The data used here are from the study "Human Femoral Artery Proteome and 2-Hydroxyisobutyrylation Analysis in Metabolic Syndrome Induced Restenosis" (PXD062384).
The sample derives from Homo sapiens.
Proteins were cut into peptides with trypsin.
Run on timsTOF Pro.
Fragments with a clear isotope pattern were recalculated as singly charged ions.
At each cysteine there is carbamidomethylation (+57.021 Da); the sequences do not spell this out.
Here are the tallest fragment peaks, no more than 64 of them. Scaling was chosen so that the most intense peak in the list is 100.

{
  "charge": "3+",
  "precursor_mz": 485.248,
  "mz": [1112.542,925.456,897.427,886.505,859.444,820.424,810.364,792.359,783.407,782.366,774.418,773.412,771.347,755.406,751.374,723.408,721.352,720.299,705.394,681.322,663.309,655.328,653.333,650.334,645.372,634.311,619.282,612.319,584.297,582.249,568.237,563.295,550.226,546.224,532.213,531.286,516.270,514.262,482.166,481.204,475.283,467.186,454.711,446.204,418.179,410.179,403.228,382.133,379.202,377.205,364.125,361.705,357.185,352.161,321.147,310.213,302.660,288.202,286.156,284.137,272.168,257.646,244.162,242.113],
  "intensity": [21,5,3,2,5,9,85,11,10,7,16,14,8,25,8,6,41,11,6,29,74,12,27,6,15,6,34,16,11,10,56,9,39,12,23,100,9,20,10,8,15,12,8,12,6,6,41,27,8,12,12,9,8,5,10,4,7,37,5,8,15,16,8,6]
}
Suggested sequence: EHDVSLEIQDLR (99%)
Matched intensity: 53% | Cleavages seen: 8 of 11 | Protein's organism: Homo sapiens | Measured neutral mass: 1452.722 Da | Order taken from the database: E1-D3, L11-R12
Peaks accounted for:
m/z 288.20: y2
m/z 352.16: internal-HDV
m/z 364.13: b3-H2O
m/z 382.13: b3
m/z 403.23: y3
m/z 481.20: b4
m/z 514.26: y4-NH3
m/z 531.29: y4
m/z 550.23: b5-H2O
m/z 568.24: b5
m/z 663.31: b6-H2O
m/z 681.32: b6
m/z 755.41: y6-H2O
m/z 773.41: y6
m/z 782.37: a7
m/z 792.36: b7-H2O
m/z 810.36: b7
m/z 886.51: y7